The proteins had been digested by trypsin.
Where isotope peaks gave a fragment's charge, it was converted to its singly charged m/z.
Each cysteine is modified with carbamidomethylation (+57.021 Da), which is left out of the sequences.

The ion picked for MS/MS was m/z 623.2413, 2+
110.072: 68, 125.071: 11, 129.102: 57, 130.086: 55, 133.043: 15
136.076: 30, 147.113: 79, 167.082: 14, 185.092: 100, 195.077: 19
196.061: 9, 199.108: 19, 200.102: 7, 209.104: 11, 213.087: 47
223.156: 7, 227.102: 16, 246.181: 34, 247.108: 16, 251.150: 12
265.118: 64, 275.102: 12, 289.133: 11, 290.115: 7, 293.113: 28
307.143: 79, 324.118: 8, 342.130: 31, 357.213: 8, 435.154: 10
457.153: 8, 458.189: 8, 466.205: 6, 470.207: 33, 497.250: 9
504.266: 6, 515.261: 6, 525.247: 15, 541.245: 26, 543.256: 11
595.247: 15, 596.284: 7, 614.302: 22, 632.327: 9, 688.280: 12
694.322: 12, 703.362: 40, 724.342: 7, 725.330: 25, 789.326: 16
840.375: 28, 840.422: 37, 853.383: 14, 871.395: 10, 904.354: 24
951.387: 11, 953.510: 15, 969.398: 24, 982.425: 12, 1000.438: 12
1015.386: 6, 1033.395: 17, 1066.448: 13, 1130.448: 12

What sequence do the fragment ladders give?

The 2+ precursor at m/z 623.2413 corresponds to a neutral mass of 1244.468 Da.

Beginning at water plus a proton (19.018), read the y ions from the C-terminus:
y1 147.113: +128.095 = K
y2 307.143: +160.030 = C(+57.02)
y3 470.207: +163.064 = Y
y4 541.245: +71.038 = A
y5 688.280: +147.035 = M(+15.99)
y6 789.326: +101.046 = T
y7 904.354: +115.028 = D
y8 1033.395: +129.041 = E
y9 1130.448: +97.053 = P
End of the y ladder to MH+: 115.03 = D

The b series is read from the N-terminus and starts from a proton (1.007):
b2 213.087: +212.080 = a gap consistent with D + P
b3 342.130: +129.043 = E
b4 457.153: +115.023 = D

It matches DPEDTM[+15.9949]AYCK, which is 1244.469 Da by calculation.

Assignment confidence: 99%
Peak labels:
147.113	y1
307.143	y2
470.207	y3
541.245	y4
688.280	y5
789.326	y6
904.354	y7
1033.395	y8
1130.448	y9
213.087	b2
342.130	b3
457.153	b4
129.102	y1-H2O
130.086	y1-NH3
289.133	y2-H2O
290.115	y2-NH3
725.330	y6-CH4SO
969.398	y8-CH4SO
1015.386	y8-H2O
1066.448	y9-CH4SO
195.077	b2-H2O
324.118	b3-H2O
185.092	a2
199.108	internal-PE-CO
227.102	internal-PE
435.154	internal-DTM[+15.9949]A
133.043	immonium C(cam)
136.076	immonium Y